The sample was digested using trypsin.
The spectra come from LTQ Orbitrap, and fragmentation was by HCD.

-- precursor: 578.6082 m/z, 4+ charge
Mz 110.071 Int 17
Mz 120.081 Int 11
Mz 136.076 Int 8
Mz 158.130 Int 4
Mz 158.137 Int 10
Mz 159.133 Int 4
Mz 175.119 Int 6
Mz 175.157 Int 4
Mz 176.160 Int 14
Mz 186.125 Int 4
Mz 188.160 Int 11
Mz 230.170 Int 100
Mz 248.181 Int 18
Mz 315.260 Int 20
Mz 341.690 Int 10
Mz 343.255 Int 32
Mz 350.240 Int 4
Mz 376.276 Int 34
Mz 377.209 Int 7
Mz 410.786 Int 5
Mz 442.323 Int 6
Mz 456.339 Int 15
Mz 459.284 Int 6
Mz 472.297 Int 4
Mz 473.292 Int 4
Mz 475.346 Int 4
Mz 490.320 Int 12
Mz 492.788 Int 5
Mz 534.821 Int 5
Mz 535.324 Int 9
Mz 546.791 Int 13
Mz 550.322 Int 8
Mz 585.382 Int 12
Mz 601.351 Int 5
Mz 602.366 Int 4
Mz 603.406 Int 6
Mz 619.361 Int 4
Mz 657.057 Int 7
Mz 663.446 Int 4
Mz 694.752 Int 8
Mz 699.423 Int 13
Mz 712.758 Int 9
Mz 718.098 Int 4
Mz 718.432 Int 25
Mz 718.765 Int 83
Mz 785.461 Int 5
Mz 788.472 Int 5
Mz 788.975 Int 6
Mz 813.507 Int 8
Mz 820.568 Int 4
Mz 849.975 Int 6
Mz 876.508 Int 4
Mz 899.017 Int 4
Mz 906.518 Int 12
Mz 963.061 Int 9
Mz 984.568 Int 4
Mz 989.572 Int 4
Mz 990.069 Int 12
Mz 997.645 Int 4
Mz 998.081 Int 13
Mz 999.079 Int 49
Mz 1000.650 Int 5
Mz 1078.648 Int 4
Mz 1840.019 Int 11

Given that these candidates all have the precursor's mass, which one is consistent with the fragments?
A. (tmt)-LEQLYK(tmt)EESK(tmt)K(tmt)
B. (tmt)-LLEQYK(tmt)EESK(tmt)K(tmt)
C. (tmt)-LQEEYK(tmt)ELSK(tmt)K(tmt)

B

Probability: 0.99
Annotation: y1+ = 376.276; y3+ = 820.568; y3++ = 410.786; y5+ = 1078.648; y9+++ = 619.361; y10+++ = 657.057; b1+ = 343.255; b2+ = 456.339; b3+ = 585.382; b5+ = 876.508; a1+ = 315.260; imm Y = 136.076; intact tag = 230.170